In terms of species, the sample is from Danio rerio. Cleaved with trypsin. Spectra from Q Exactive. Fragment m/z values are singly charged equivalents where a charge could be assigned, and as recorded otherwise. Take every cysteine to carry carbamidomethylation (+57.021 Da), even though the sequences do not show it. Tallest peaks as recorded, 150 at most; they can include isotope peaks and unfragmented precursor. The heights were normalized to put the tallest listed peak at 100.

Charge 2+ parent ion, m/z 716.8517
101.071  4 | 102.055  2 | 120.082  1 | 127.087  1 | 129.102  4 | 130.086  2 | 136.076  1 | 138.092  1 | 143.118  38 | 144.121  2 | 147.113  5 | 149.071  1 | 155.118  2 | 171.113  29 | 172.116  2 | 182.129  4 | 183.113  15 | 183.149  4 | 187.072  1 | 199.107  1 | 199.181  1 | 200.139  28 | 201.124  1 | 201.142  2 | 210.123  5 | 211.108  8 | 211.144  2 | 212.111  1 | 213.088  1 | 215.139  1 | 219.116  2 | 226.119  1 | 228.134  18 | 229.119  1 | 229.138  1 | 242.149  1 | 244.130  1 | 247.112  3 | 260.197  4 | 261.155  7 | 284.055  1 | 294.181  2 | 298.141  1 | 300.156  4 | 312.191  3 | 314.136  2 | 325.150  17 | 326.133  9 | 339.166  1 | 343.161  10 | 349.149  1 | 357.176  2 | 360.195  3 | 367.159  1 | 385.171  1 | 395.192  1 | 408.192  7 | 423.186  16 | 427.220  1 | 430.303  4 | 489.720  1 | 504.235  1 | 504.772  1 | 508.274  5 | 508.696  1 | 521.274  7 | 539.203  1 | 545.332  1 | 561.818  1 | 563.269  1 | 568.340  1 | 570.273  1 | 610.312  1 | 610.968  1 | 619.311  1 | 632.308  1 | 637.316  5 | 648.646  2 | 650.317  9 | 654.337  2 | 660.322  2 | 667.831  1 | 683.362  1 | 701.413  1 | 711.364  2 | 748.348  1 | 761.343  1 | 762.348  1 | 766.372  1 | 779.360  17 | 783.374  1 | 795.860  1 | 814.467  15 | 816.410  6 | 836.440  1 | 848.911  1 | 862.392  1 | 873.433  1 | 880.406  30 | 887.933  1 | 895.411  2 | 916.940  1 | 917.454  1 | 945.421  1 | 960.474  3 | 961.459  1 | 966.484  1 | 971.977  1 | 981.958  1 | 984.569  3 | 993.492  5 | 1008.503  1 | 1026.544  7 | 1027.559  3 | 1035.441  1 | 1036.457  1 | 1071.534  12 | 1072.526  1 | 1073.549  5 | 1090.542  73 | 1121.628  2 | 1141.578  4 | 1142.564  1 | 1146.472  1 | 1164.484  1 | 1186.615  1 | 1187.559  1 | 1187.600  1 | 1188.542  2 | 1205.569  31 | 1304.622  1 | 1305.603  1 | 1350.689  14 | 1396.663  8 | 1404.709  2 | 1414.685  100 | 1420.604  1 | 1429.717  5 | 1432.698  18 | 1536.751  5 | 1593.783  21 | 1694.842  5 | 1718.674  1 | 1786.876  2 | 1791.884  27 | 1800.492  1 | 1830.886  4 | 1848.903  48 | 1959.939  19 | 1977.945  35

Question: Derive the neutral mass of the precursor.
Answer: Take the m/z, subtract 1.00728, multiply what remains by 2, and you get 1431.689 Da.

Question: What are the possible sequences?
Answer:
1) QVDPLTEELM[Oxidation]NK [0.99]

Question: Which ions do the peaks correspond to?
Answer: 101.071: a1, 102.055: E immonium, 129.102: y1-H2O, 130.086: y1-NH3, 147.113: y1, 200.139: a2, 201.142: a2 iso1, 210.123: b2-H2O, 211.108: b2-NH3, 212.111: b2-NH3 iso1, 228.134: b2, 229.138: b2 iso1, 244.130: y2-NH3, 261.155: y2, 294.181: internal PLT-H2O, 312.191: internal PLT, 325.150: b3-H2O, 326.133: b3-NH3, 343.161: b3, 408.192: y3, 423.186: b4-NH3, 427.220: internal DPLT, 521.274: y4, 570.273: internal PLTEE, 632.308: y5-H2O, 637.316: b6-NH3, 650.317: y5, 683.362: internal PLTEEL, 761.343: y6-H2O, 779.360: y6, 816.410: y7-CH4SO, 862.392: y7-H2O, 880.406: y7, 895.411: b8-NH3, 993.492: y8, 1026.544: y9-CH4SO, 1090.542: y9, 1141.578: y10-CH4SO, 1187.559: y10-H2O, 1188.542: y10-NH3, 1205.569: y10, 1432.698: parent

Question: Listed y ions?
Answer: y1, y2, y3, y4, y5, y6, y7, y8, y9 and y10.

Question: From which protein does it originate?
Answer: Apolipoprotein A-IV b, tandem duplicate 2 isoform X1 (apoa4b.2, A0AC58HH79), residues 143 to 154; it is shared, with other genes numbering 2.